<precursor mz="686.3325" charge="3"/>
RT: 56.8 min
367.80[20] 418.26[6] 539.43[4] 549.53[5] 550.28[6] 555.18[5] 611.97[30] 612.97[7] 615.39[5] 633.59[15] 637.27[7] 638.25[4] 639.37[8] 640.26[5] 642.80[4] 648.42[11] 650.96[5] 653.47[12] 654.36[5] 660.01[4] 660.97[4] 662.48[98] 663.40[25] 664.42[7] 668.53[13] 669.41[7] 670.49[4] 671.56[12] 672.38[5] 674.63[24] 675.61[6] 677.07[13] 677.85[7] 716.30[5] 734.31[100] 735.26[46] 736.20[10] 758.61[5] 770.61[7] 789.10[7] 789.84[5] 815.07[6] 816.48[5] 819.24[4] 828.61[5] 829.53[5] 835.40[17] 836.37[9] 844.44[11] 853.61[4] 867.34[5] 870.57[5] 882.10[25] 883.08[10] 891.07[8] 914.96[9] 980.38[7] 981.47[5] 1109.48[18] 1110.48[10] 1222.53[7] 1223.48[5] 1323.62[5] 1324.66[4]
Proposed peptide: TFDNLKTC(cam)PSC(cam)GITFAPK
Confidence in the match: 35%
Not ruled out: other (confidence 65%)
Neutral mass: 2055.976 Da
Fragment annotation:
b11++	662.48
y13++	734.31

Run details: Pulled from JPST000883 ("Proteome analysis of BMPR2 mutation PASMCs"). The sample material stems from Mus musculus. Sample details: material: pulmonary artery smooth muscle cells; treatment: hypoxia. Cleaved with trypsin. Instrument: Orbitrap Fusion ETD. Fragments were measured at unit resolution, so match them within 0.5 m/z.